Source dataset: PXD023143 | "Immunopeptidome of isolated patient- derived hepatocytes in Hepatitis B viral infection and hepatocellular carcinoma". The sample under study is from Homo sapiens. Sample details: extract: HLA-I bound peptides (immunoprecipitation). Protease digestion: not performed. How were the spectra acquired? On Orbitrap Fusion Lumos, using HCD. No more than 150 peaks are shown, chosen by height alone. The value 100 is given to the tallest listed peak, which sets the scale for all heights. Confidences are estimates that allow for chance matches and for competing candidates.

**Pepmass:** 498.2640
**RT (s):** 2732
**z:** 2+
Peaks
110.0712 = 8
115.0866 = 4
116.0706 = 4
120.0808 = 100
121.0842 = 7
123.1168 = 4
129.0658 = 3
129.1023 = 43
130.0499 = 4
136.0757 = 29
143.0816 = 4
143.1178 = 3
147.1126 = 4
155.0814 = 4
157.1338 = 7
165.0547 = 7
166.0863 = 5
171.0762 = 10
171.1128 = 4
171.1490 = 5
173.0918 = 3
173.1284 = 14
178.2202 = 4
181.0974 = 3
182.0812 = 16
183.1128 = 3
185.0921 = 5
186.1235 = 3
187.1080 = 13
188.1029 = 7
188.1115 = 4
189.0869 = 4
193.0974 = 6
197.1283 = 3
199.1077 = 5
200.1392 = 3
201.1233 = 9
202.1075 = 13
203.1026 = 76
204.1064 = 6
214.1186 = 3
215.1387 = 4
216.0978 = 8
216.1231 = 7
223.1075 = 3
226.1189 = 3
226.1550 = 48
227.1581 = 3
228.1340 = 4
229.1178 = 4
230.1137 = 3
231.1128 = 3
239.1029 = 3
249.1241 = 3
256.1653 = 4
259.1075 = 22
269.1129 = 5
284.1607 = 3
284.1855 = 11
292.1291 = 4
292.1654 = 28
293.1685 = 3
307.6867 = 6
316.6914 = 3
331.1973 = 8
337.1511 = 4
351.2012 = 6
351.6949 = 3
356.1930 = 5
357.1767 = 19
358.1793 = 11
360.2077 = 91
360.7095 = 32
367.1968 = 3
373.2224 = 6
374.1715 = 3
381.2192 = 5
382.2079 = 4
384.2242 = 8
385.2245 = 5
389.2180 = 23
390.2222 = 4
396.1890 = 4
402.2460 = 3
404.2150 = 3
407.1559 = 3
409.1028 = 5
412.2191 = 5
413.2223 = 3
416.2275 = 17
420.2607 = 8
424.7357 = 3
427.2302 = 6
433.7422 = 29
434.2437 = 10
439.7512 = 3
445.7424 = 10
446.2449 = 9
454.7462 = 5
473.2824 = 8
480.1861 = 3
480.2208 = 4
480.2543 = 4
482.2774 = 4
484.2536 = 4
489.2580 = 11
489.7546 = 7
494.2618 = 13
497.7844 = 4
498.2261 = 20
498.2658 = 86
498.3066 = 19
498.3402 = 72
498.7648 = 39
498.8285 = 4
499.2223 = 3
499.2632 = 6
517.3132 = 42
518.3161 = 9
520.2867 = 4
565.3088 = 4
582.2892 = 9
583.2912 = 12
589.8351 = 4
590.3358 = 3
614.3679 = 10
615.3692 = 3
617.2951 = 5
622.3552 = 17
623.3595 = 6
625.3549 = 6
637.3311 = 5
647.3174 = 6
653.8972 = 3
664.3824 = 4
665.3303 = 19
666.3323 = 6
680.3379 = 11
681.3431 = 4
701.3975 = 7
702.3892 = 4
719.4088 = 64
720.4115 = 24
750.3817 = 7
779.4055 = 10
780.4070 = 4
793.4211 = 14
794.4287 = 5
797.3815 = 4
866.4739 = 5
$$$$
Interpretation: (ac)-SFPKYKPS, confident
Calculated monoisotopic mass: 994.5124 Da | Matched intensity: 59% | Cleavages seen: 7 of 7 | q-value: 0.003 | Source protein: NADH dehydrogenase [ubiquinone] 1 beta subcomplex subunit 4 (NDUFB4, O95168) | Location: 2-9 | Species: Homo sapiens | Order not shown by the fragments: none
Annotated peaks: 120.08: imm(F) | 121.08: imm(F) M+1 | 130.05: b1 | 136.08: imm(Y) | 185.09: y2-H2O | 203.10: y2 | 204.11: y2 M+1 | 226.16: int PK | 227.16: int PK M+1 | 249.12: a2 | 259.11: b2-H2O | 292.17: int KY | 293.17: int KY M+1 | 331.20: y3 | 351.20: y6-H2O++ | 351.69: y6-NH3++ | 360.21: y6++ | 360.71: y6++ M+1 | 373.22: int FPK | 374.17: b3 | 389.22: int PKY | 390.22: int PKY M+1 | 420.26: int KYK | 424.74: y7-H2O++ | 433.74: y7++ | 434.24: y7++ M+1 | 445.74: b7++ | 446.24: b7++ M+1 | 484.25: b4-H2O | 489.26: p-H2O++ | 494.26: y4 | 498.27: p++ | 498.76: p++ M+1 | 499.26: p++ M+2 | 517.31: int PKYK | 518.32: int PKYK M+1 | 614.37: int PKYKP | 615.37: int PKYKP M+1 | 622.36: y5 | 623.36: y5 M+1 | 637.33: a5 | 647.32: b5-H2O | 665.33: b5 | 666.33: b5 M+1 | 701.40: y6-H2O | 702.39: y6-NH3 | 719.41: y6 | 720.41: y6 M+1 | 793.42: b6 | 794.43: b6 M+1 | 866.47: y7